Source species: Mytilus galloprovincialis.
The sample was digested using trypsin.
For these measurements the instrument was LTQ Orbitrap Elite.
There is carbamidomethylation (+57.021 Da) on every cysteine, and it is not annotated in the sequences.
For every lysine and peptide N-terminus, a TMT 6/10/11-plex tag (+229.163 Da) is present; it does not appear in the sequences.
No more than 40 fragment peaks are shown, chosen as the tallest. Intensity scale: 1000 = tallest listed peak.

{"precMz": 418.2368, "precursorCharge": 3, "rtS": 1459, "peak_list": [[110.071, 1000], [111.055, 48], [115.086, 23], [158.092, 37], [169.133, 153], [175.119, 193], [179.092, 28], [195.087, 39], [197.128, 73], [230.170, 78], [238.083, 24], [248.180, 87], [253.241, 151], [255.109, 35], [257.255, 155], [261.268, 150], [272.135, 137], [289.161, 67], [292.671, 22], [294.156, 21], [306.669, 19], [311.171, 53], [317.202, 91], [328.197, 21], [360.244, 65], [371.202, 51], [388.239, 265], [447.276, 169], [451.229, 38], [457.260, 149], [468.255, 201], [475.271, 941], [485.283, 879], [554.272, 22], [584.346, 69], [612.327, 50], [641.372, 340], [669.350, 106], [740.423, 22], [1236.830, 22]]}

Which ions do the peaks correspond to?
175.119 → y(1)+ +R
289.161 → y(2)+ +N
485.283 → y(4)+ +PV
584.346 → y(5)+ +V
641.372 → y(6)+ +G
317.202 → b(1)+ +S
388.239 → b(2)+ +A
475.271 → b(3)+ +S
612.327 → b(4)+ +H
306.669 → b(4)++
669.350 → b(5)+ +G
158.092 → y(1)-NH3+
272.135 → y(2)-NH3+
371.202 → y(3)-NH3+
468.255 → y(4)-NH3+
457.260 → b(3)-H2O+
360.244 → a(2)+
447.276 → a(3)+
169.133 → int(VP-CO)
195.087 → int(HG)
197.128 → int(VP)
294.156 → int(HGV)
311.171 → int(PVN)
110.071 → Imm-H
230.170 → intact tag

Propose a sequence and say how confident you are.
1. SASHGVPVNR, 99%